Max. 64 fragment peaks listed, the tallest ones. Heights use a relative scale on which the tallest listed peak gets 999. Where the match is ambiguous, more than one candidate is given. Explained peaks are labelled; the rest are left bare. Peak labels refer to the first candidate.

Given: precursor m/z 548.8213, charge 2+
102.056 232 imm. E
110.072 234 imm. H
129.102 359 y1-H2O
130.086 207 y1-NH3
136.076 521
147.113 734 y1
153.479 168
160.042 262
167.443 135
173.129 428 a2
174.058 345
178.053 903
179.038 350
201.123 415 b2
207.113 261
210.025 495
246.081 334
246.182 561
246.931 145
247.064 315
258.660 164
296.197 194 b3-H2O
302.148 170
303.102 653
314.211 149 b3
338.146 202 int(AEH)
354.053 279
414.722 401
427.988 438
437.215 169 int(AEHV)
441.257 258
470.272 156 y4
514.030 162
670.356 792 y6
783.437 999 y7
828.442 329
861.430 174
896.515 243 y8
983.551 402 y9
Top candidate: LSILAEHVSK
Confidence: 0.99
Modifications: none
Chemical formula: C49H85N13O15
Error: -0.7 ppm
Matched intensity: 43%
Residues the ladder does not order: A5-E6, H7-S9

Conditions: Enzyme: trypsin. Acquisition details: instrument Q Exactive, fragmentation HCD.